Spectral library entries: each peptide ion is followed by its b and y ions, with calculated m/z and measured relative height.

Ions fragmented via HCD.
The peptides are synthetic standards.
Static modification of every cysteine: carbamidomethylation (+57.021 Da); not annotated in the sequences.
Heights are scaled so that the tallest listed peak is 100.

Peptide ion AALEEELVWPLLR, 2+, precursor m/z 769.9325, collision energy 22
143.081 1 b2
175.119 6 y1
256.166 6 b3
288.203 3 y2
385.208 9 b4
401.287 2 y3
498.340 64 y4
514.251 8 b5
642.353 2 y10++
643.293 15 b6
684.419 100 y5
698.895 6 y11++
756.377 30 b7
783.488 39 y6
855.446 47 b8
896.572 18 y7
1025.614 14 y8
1041.525 25 b9
1138.578 1 b10
1154.657 15 y9
1251.662 1 b11
1283.699 7 y10
1364.746 2 b12
1396.783 1 y11

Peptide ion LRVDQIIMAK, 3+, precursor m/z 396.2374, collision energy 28
147.113 31 y1
218.150 46 y2
231.641 5 y4++
242.648 6 b4++
270.192 10 b2
306.677 6 b5++
349.190 54 y3
369.261 2 b3
462.274 68 y4
484.288 52 b4
485.281 11 b8++
575.359 10 y5
612.346 100 b5
725.430 24 b6
838.515 1 b7

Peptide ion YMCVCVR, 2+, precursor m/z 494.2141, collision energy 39
175.119 70 y1
274.187 6 y2
295.111 5 b2
434.218 27 y3
533.286 36 y4
693.317 100 y5
824.358 25 y6

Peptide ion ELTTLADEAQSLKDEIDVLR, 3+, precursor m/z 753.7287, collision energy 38
175.119 44 y1
243.134 69 b2
288.203 22 y2
387.271 100 y3
445.229 5 b4
494.277 12 y8++
502.298 24 y4
550.819 4 y9++
594.335 18 y10++
615.382 28 y5
629.350 3 b6
658.364 14 y11++
693.883 33 y12++
744.425 59 y6
758.404 30 y13++
815.918 31 y14++
851.436 96 y15++
859.452 100 y7
907.978 40 y16++
958.502 11 y17++
987.547 82 y8
1009.026 15 y18++
1100.631 42 y9
1187.663 92 y10
1315.722 28 y11
1386.759 25 y12
1515.801 7 y13
1630.828 9 y14
1701.865 5 y15

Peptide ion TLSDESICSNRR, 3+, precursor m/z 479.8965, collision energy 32
175.119 4 y1
215.139 8 b2
266.651 1 y4++
302.171 1 b3
346.666 1 y5++
403.208 1 y6++
446.725 8 y7++
511.246 25 y8++
532.295 1 y4
568.759 8 y9++
612.275 100 y10++
633.273 1 b6
668.817 8 y11++
692.326 1 y5

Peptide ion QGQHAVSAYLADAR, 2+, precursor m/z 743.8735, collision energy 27
175.119 7 y1
246.156 100 y2
314.146 9 b3
361.183 6 y3
432.220 7 y4
451.205 9 b4
471.725 1 b9++
522.242 20 b5
528.267 1 b10++
545.304 8 y5
587.304 33 y11++
621.299 15 b12++
621.310 15 b6
651.333 7 y12++
679.844 8 y13++
708.367 17 y6
779.405 15 y7
866.437 66 y8
942.443 3 b9
965.505 53 y9
1036.542 42 y10
1055.527 2 b10
1126.564 2 b11
1173.601 20 y11
1241.591 8 b12
1301.660 3 y12
1312.628 1 b13

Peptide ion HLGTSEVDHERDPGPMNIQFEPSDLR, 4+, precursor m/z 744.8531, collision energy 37
175.119 34 y1
251.150 54 b2
288.203 100 y2
294.161 9 y5++
459.544 8 b12+++
490.262 7 y4
496.246 5 y8++
496.251 5 b5
510.903 17 b14+++
543.253 11 b15+++
586.934 5 b16+++
587.315 69 y5
624.948 18 b17+++
662.643 4 b18+++
688.813 12 b12++
716.357 19 y6
737.339 4 b13++
765.850 46 b14++
814.377 4 b15++
839.389 18 b8
863.426 62 y7
879.897 9 b16++
936.918 32 b17++
976.448 7 b9
991.484 22 y8
993.460 9 b18++
1057.490 6 b19++
1104.568 6 y9
1261.592 4 b11
1376.619 7 b12